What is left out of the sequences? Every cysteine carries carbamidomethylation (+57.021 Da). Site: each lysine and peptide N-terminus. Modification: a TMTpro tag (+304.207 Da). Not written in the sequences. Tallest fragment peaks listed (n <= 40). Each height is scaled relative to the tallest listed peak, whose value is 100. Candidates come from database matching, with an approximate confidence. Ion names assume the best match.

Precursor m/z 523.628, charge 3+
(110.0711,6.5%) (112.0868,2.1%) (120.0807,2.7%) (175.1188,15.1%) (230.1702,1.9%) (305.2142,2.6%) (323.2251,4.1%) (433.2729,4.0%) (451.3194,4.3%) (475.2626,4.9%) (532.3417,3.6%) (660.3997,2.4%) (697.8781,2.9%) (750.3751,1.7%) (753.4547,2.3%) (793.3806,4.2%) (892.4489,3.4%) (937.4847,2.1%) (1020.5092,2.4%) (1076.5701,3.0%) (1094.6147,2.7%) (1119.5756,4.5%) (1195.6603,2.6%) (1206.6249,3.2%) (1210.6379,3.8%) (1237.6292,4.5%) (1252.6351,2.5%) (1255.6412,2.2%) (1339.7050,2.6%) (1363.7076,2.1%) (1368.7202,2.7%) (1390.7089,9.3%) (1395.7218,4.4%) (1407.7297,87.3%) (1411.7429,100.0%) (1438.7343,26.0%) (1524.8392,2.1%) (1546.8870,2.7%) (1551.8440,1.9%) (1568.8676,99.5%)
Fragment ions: y1 = 175.12, y4 = 475.26, b1 = 433.27, b2 = 532.34, b3 = 660.40, b7 = 1094.61, b8 = 1195.66, y7-NH3 = 793.38, y8-NH3 = 892.45, y9-NH3 = 1020.51, y10-NH3 = 1119.58, precursor = 1568.87, immonium R-NH3 = 112.09, cleaved tag = 305.21
Proposed sequence: QVQVALETAQR with a sodium ion in place of a proton (+21.982 Da) (unlocalised)
Confidence in the match: low
Neutral mass: 1567.862 Da

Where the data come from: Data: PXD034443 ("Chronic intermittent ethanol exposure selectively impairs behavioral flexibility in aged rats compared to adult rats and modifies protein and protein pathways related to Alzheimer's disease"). Species sampled: Rattus norvegicus. Experimental condition: material: hippocampus; time: aged (70 weeks old at start); tmt mix: ethanol gavage and water gavage rats; fraction: 23. Protein cleavage by trypsin. Instrument: Q Exactive HF.